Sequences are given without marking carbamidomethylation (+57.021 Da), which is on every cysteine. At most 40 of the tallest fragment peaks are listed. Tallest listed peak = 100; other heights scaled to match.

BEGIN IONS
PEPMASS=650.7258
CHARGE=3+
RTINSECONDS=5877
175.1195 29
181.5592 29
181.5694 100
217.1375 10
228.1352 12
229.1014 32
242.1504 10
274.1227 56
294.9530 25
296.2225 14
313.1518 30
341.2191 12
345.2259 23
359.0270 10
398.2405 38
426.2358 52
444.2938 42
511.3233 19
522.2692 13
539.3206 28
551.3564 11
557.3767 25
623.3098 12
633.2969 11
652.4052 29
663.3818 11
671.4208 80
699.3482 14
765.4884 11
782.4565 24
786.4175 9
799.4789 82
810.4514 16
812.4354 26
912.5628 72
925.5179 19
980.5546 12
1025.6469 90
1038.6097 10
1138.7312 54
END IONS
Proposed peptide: AAMLPTNIILLQNLVK[+42.0106]R
Probability correct: 0.99
Modifications: acetylation on K16
Molecular formula: C88H156N24O23S
Theoretical neutral mass: 1949.1496 Da
Mass error: +3.1 ppm
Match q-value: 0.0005
Species: Saccharomyces cerevisiae
Precursor neutral mass: 1949.156 Da
Order not fixed by the main ion series: A1-M3, L4-N7
Ions assigned: 1025.6469 is y8 | 799.4789 is y6 | 671.4208 is y5 | 912.5628 is y7 | 274.1227 is b3 | 1138.7312 is y9 | 426.2358 is internal LPTN | 444.2938 is y3 | 313.1518 is internal PTN | 175.1195 is y1 | 652.4052 is internal PTNIIL | 539.3206 is internal PTNII | 812.4354 is b8 | 557.3767 is y4 | 782.4565 is y6-NH3 | 345.2259 is y2 | 925.5179 is b9 | 699.3482 is b7 | 341.2191 is internal NII | 228.1352 is internal NI | 1038.6097 is b10 | 242.1504 is internal LQ

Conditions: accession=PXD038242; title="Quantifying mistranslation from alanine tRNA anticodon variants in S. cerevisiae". Species: Saccharomyces cerevisiae. Sample conditions: material: cells; medium: medium lacking leucine and uracil. The digestion used trypsin. These are HCD spectra acquired on Orbitrap Eclipse.